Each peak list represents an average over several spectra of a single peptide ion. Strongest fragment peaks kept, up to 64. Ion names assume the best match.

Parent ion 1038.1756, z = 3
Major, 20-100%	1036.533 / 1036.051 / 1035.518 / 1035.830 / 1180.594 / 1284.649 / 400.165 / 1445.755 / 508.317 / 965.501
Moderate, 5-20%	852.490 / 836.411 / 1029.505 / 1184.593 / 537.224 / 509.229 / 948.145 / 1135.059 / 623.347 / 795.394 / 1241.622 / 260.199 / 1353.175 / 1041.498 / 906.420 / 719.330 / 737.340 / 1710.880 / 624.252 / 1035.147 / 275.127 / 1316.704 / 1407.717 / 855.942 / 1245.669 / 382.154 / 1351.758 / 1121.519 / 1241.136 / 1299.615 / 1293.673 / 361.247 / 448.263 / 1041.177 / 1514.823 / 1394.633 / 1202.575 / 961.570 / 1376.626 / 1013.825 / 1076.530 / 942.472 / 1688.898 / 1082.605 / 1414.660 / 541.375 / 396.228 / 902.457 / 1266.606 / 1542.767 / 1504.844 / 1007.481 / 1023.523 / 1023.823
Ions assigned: 260.199 -> y2+ | 361.247 -> y3+ | 508.317 -> y4+ | 623.347 -> y5+ | 795.394 -> y7+ | 400.165 -> b3+ | 537.224 -> b4+ | 624.252 -> b5+ | 737.340 -> b6+ | 836.411 -> b7+ | 1007.481 -> b9+ | 1121.519 -> b10+ | 1394.633 -> b12+ | 382.154 -> b3-H2O+ | 719.330 -> b6-H2O+ | 509.229 -> a4+ | 396.228 -> int(PALN)
Leading candidate: FDHHSIVGNNWSPALNISQSLGDDFTLK - probable
Modified residues: none
Elemental formula: C139H206N38O44
Matched intensity: 22%
Order not fixed by the main ion series: F1-H3, G8-N9, W11-S12, P13-L21, G22-D23, L27-K28

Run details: The origin of the sample is Escherichia coli. Acquired with HCD fragmentation.